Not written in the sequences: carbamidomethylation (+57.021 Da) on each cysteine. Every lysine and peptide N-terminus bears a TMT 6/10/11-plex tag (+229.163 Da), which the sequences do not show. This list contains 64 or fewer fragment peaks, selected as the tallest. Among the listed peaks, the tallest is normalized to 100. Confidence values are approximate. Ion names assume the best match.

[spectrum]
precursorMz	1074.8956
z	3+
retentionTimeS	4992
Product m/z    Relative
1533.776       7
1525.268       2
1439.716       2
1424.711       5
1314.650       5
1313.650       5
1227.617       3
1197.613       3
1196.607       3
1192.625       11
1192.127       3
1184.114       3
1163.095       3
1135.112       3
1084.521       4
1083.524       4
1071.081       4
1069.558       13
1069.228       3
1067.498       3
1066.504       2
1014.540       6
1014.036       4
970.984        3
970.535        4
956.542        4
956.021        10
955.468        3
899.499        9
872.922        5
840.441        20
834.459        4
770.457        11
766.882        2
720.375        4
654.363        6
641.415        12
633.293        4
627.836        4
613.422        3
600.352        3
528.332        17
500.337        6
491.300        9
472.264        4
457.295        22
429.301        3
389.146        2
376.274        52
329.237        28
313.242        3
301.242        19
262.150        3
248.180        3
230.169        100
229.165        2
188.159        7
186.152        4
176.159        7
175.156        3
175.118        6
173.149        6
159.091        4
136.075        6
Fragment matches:
ion	m/z
y1 +K	376.274
y2 +D	491.300
y3 +Y	654.363
y4 +W	840.441
y5 +D	955.468
y6 +Q	1083.524
y7 +I	1196.607
y9++ +NK	834.459
b1 +V	329.237
b2 +Q	457.295
b3 +A	528.332
b4 +L	641.415
b5 +E	770.457
b6 +E	899.499
b7 +A	970.535
b10 +NND	1313.650
b14++	1014.036
b17++ +IQD	1192.127
y6-NH3	1066.504
a1	301.242
a2	429.301
a3	500.337
a4	613.422
prec-NH3+++	1069.228
Y immonium	136.075
W immonium	159.091
tag ion	230.169
b14++ iso1	1014.540
y6-NH3 iso1	1067.498
y6 iso1	1084.521
y7 iso1	1197.613
b10 iso1	1314.650
Candidate sequences:
1. VQALEEANNDLENKIQDWYDK (almost certain)
Modifications: only the fixed ones; Calculated monoisotopic mass: 3221.6813 Da; Error: -5.1 ppm; Matched intensity: 73%; Bonds covered: 16 of 20; Organism: Homo sapiens; Precursor neutral mass: 3221.665 Da; Order not fixed by the main ion series: N8-D10, L11-E12, N13-K14

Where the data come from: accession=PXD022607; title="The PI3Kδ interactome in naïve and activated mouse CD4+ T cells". Sample organism: Mus musculus. Digest: trypsin. The instrument was Q Exactive Plus, and the fragmentation method was HCD.